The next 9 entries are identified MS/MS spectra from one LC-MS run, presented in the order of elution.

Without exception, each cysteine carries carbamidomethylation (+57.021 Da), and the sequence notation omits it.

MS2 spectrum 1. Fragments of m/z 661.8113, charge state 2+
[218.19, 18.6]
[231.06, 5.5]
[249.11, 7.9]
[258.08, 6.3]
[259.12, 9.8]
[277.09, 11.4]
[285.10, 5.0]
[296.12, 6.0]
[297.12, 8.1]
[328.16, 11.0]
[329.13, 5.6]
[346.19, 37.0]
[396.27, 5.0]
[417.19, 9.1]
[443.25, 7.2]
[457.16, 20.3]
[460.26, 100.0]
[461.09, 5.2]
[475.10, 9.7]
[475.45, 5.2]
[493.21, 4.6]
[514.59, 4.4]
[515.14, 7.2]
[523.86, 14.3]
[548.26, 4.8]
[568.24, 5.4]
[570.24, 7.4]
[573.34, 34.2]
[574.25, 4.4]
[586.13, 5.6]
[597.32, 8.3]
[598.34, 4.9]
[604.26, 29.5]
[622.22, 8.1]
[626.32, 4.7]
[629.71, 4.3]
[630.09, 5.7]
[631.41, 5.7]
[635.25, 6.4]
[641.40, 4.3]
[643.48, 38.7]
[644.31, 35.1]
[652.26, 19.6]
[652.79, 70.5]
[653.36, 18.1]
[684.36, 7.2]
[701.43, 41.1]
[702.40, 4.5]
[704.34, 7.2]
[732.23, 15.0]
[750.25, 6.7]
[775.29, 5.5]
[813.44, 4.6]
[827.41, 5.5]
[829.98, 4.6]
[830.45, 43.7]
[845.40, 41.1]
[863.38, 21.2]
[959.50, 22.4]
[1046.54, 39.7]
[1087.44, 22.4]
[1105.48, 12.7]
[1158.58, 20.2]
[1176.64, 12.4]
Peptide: EFSEEQLNQAK
P(correct): 99%
Marked peaks: 460.26 = y4 | 652.79 = precursor-H2O^2 | 830.45 = y7 | 845.40 = b7-H2O | 701.43 = y6 | 1046.54 = y9 | 346.19 = y3 | 573.34 = y5 | 604.26 = b5-H2O | 1087.44 = b9-H2O | 959.50 = y8 | 863.38 = b7 | 1158.58 = b10-H2O | 218.19 = y2 | 732.23 = b6-H2O | 523.86 = y9^2 | 1105.48 = b9 | 1176.64 = b10 or y10-NH3 | 277.09 = b2 | 328.16 = y3-H2O | 259.12 = b2-H2O | 475.10 = b4-H2O | 597.32 = y10^2 | 622.22 = b5 | 249.11 = a2 | 443.25 = y4-NH3 | 684.36 = y6-NH3 | 750.25 = b6 | 461.09 = y4 M+1 | 813.44 = y7-NH3 | 493.21 = b4 | 702.40 = y6 M+1 | 574.25 = y5 M+1

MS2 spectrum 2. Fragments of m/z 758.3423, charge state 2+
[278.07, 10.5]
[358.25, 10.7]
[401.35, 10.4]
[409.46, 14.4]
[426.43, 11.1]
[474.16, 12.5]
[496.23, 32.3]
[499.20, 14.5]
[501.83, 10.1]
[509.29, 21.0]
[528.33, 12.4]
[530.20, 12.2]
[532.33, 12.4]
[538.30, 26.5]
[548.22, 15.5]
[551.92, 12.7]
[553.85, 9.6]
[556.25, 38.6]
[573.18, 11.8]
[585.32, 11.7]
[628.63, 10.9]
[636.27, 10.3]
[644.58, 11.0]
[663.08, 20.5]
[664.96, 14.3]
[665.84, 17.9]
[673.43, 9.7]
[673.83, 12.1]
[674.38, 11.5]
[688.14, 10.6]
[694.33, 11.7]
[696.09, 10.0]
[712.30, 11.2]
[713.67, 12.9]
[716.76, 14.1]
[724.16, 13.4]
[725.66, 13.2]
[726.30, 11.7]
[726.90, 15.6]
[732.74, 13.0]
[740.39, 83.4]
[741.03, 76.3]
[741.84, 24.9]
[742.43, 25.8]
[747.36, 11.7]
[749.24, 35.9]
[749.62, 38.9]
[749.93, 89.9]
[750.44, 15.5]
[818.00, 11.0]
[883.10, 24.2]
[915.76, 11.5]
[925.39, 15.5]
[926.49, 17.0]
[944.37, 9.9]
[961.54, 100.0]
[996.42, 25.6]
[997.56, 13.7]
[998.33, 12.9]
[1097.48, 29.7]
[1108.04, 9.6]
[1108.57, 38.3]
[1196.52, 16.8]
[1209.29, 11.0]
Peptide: M(+15.99)ATVTATSEVACMK
P(correct): 90%
Marked peaks: 749.62 = precursor-H2O^2 | 1097.48 = y10 | 996.42 = y9 | 509.29 = y4 | 1196.52 = y11 | 925.39 = y8 | 997.56 = y9 M+1 | 573.18 = b6-H2O | 674.38 = b7-H2O | 278.07 = y2

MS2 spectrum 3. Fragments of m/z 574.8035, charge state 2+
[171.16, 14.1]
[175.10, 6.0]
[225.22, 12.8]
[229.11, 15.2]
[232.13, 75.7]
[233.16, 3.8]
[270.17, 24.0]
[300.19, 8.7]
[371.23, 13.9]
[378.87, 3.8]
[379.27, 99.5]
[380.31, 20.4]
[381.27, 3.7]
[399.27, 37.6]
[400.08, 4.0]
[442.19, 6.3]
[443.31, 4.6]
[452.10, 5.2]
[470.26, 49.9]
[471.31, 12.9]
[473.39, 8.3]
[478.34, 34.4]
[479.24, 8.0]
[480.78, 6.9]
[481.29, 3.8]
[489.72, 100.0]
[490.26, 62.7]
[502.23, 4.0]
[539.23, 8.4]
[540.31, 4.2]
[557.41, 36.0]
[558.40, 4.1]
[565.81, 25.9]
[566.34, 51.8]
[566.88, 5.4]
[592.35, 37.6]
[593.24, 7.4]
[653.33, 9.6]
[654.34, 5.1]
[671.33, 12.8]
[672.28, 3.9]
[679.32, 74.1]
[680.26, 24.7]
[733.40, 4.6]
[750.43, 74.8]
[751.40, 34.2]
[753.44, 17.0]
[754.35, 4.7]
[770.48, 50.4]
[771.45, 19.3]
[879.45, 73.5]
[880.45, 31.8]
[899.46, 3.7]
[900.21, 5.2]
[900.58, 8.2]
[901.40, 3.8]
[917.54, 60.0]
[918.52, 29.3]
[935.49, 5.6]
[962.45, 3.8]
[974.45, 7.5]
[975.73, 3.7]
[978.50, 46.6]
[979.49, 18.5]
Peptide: AVVEASNVFGR
P(correct): 99%
Marked peaks: 489.72 = y9^2 | 379.27 = y3 | 232.13 = y2 | 750.43 = y7 | 679.32 = y6 | 879.45 = y8 | 917.54 = b9 | 770.48 = b8 | 470.26 = b5 | 978.50 = y9 | 399.27 = b4 | 592.35 = y5 | 557.41 = b6 | 478.34 = y4 | 751.40 = y7 M+1 | 880.45 = y8 M+1 | 918.52 = b9 M+1 | 565.81 = precursor-H2O^2 | 680.26 = y6 M+1 | 270.17 = b3 | 380.31 = y3 M+1 | 771.45 = b8 M+1 | 979.49 = y9 M+1 | 753.44 = b8-NH3 | 171.16 = b2 | 371.23 = a4 | 471.31 = b5 M+1 | 671.33 = b7 | 653.33 = b7-H2O | 539.23 = b6-H2O or y10^2 | 479.24 = y4 M+1 | 974.45 = b10 | 593.24 = y5 M+1 | 480.78 = y9-H2O^2 | 175.10 = y1 | 754.35 = b8-NH3 M+1 | 733.40 = y7-NH3 | 558.40 = b6 M+1 | 400.08 = b4 M+1 | 672.28 = b7 M+1 | 899.46 = b9-H2O

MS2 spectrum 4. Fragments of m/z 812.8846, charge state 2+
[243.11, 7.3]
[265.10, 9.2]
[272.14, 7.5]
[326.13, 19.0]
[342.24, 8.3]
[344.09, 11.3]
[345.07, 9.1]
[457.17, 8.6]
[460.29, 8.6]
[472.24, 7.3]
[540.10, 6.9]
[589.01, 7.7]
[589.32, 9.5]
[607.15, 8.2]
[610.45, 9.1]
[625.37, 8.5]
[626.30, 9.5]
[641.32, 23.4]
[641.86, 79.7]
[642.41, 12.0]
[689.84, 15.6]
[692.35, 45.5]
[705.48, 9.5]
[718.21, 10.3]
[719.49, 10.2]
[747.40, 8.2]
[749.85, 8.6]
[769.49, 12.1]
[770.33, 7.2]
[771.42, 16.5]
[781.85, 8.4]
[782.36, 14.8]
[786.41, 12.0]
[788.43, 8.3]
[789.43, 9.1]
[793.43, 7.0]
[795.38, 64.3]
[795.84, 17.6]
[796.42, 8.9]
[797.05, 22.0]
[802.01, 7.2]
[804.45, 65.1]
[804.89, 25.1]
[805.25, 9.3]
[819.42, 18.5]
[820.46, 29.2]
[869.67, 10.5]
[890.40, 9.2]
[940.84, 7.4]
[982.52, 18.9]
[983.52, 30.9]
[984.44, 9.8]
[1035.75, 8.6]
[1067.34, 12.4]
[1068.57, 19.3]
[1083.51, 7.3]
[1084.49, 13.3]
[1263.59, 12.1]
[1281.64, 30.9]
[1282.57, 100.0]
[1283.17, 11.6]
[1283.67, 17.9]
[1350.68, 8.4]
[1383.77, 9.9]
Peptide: ELTPTTYTEEDVAR
P(correct): 99%
Marked peaks: 1281.64 = y11 | 641.32 = y11^2 | 326.13 = b3-H2O | 982.52 = y8 | 819.42 = y7 | 344.09 = b3 | 718.21 = y6 | 589.32 = y5 | 460.29 = y4 | 625.37 = b6-H2O | 788.43 = b7-H2O | 243.11 = b2 | 1083.51 = y9

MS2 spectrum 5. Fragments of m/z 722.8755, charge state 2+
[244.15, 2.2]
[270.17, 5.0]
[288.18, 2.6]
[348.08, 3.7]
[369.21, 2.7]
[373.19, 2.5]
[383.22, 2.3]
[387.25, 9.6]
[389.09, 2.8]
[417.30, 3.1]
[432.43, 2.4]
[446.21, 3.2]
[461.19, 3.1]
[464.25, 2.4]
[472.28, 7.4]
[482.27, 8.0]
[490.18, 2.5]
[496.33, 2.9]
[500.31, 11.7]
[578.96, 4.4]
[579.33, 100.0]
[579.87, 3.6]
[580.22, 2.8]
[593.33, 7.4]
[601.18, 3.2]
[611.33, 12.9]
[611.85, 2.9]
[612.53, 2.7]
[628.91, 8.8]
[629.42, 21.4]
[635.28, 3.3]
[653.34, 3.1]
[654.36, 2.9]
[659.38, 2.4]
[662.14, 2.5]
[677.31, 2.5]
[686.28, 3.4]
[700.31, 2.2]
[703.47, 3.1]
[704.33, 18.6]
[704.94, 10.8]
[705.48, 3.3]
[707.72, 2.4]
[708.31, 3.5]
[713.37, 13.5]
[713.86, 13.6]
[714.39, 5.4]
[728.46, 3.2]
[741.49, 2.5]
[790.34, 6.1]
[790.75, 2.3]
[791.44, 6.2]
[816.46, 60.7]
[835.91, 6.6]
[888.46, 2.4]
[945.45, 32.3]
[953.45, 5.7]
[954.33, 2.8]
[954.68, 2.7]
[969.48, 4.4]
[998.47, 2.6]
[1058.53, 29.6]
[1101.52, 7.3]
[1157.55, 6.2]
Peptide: STVVLEPDATLGDK
P(correct): 90%
Marked peaks: 579.33 = y11^2 | 816.46 = y8 | 945.45 = y9 | 1058.53 = y10 | 629.42 = b6 | 713.86 = precursor-H2O^2 | 611.33 = b6-H2O | 500.31 = b5 | 387.25 = b4 | 628.91 = y12^2 | 482.27 = b5-H2O | 472.28 = a5 | 1157.55 = y11 | 270.17 = b3-H2O | 708.31 = b7-H2O | 369.21 = b4-H2O | 288.18 = b3 | 244.15 = y2-H2O

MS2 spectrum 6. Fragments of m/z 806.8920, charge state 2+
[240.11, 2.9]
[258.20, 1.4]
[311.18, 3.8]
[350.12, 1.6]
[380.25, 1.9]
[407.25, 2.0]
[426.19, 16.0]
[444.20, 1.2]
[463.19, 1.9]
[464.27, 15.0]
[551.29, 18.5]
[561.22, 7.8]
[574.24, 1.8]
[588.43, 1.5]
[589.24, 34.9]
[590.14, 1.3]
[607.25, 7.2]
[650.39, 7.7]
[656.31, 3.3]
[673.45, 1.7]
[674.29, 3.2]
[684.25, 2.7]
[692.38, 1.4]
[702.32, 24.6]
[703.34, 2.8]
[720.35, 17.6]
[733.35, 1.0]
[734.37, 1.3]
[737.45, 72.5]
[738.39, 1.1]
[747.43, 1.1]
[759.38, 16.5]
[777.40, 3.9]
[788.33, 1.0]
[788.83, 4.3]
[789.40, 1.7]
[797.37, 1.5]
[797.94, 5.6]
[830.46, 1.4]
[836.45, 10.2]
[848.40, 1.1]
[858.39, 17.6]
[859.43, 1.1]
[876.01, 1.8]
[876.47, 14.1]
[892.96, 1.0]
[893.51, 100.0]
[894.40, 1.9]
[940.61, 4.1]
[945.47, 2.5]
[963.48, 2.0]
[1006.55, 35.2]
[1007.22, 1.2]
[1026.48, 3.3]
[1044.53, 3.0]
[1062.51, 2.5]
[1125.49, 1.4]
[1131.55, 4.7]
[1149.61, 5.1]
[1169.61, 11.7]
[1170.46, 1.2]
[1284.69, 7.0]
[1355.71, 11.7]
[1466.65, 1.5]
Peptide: EQADYIGVSVSGPYK
P(correct): 99%
Marked peaks: 893.51 = y9 | 737.45 = y7 | 1006.55 = y10 | 589.24 = b5-H2O | 702.32 = b6-H2O | 551.29 = y5 | 858.39 = b8-H2O | 720.35 = b6 | 759.38 = b7-H2O | 426.19 = b4-H2O | 464.27 = y4 | 876.47 = b8 | 1169.61 = y11 | 1355.71 = y13 | 836.45 = y8 | 650.39 = y6 | 607.25 = b5 | 1284.69 = y12 | 797.94 = precursor-H2O^2 | 1149.61 = b11 | 1131.55 = b11-H2O | 777.40 = b7 | 311.18 = b3-H2O | 1044.53 = b10-H2O | 240.11 = b2-H2O | 1062.51 = b10 | 945.47 = b9-H2O | 407.25 = y3 | 963.48 = b9 | 894.40 = y9 M+1 | 444.20 = b4 | 1170.46 = y11 M+1 | 738.39 = y7 M+1

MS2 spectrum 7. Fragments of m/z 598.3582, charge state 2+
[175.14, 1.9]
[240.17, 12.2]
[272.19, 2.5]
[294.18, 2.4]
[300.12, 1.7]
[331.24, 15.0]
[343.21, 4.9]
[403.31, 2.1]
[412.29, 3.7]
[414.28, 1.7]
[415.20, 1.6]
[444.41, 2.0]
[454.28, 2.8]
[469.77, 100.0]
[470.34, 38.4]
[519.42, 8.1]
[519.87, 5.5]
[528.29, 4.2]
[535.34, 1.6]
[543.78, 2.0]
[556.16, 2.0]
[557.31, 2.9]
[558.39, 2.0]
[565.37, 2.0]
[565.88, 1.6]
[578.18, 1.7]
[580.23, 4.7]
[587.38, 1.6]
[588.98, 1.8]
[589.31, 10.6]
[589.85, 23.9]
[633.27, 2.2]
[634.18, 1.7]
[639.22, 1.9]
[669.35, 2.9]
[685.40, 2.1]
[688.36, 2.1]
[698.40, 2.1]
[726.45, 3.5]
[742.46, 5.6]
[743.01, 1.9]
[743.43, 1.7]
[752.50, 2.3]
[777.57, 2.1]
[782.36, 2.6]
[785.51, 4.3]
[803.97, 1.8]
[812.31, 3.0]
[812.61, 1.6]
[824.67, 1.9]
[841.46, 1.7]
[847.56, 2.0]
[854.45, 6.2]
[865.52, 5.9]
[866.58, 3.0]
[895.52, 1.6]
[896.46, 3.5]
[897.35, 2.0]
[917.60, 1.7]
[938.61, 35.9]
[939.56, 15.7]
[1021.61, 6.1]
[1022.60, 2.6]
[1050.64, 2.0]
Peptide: GTVPVGQLIGVR
P(correct): 99%
Marked peaks: 469.77 = y9^2 | 938.61 = y9 | 939.56 = y9 M+1 | 331.24 = y3 | 240.17 = b3-H2O | 589.31 = precursor-H2O^2 | 519.42 = y10^2 | 1021.61 = b11 | 865.52 = b9 | 742.46 = y7 | 343.21 = y6^2 | 866.58 = b9 M+1 | 557.31 = y5 | 454.28 = b5 | 1022.60 = b11 M+1 | 752.50 = b8 | 685.40 = y6 | 175.14 = y1

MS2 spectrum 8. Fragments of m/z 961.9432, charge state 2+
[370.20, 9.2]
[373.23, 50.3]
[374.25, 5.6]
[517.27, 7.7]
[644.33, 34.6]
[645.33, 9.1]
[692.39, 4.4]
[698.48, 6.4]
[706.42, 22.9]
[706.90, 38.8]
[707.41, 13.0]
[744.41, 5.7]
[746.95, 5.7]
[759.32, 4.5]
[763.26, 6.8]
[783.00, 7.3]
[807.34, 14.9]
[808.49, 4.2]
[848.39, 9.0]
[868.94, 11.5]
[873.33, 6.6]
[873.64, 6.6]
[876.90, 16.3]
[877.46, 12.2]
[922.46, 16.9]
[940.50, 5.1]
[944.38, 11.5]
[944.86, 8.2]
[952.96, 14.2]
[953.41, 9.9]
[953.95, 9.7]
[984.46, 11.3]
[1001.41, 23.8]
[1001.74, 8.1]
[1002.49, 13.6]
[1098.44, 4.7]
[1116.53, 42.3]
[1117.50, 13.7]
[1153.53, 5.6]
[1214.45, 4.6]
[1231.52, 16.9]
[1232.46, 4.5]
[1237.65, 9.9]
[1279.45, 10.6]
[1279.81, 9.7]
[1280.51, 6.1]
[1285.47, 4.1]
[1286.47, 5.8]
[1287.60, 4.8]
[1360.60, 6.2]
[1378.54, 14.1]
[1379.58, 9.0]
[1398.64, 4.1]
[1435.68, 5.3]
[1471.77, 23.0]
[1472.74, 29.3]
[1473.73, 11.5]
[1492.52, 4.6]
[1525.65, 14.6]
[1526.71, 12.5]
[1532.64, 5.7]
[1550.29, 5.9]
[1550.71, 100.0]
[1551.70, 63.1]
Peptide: GLGGIFFDDQNDRDPEK
P(correct): 99%
Marked peaks: 1550.71 = b14 | 1551.70 = b14 M+1 | 373.23 = y3 | 1116.53 = y9 | 644.33 = y5 | 1001.41 = y8 | 1231.52 = y10 | 922.46 = b9 | 876.90 = y15^2 | 807.34 = b8 | 1525.65 = y12 | 952.96 = precursor-H2O^2 | 1378.54 = y11 | 1117.50 = y9 M+1 | 1526.71 = y12 M+1 | 984.46 = y8-NH3 | 1279.45 = b12 | 370.20 = a5 | 645.33 = y5 M+1 | 1379.58 = y11 M+1 | 848.39 = y14^2 | 517.27 = a6 | 763.26 = y12^2 | 873.33 = y7 | 1360.60 = y11-H2O | 1532.64 = b14-H2O | 374.25 = y3 M+1 | 1435.68 = b13 | 1098.44 = y9-H2O | 1214.45 = y10-NH3 | 759.32 = y6 | 1232.46 = y10 M+1 | 692.39 = b7 | 808.49 = b8 M+1

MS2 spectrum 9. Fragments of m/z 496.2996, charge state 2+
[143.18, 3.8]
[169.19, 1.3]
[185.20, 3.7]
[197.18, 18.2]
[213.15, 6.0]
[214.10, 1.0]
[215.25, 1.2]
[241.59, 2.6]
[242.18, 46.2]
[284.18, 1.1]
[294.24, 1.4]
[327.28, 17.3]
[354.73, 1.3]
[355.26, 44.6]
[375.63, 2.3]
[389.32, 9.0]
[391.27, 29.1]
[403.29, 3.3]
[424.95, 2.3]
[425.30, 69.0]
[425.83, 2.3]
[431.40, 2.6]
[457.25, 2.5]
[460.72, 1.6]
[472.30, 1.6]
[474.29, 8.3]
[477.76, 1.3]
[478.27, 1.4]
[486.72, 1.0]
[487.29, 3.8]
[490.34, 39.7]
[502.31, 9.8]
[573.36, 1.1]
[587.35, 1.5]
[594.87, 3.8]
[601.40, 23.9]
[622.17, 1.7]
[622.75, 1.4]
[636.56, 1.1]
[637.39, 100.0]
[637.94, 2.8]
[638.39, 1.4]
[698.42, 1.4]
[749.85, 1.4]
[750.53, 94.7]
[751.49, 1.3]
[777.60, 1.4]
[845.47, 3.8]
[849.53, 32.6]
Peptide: AAVIFVPFK
P(correct): 99%
Marked peaks: 637.39 = y5 | 750.53 = y6 | 425.30 = y7^2 | 242.18 = b3 | 355.26 = b4 | 490.34 = y4 | 849.53 = y7 | 391.27 = y3 | 601.40 = b6 | 327.28 = a4 | 502.31 = b5 | 474.29 = a5 | 487.29 = precursor-H2O^2 | 845.47 = b8 | 143.18 = b2 | 698.42 = b7 | 294.24 = y2 | 751.49 = y6 M+1

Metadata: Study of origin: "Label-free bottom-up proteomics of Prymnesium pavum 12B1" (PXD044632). In terms of species, the sample is from Prymnesium parvum. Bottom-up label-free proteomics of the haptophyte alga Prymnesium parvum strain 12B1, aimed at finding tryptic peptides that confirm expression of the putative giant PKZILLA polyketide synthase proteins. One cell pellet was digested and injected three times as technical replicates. The sample: strain: 12B1; material: lyophilized cell pellet; extract: tryptic peptides (urea/SDS lysate). The peptides result from digestion with trypsin. MS instrument: Orbitrap Fusion | fragmentation: CID. Fragments were measured at unit resolution, so match them within 0.5 m/z.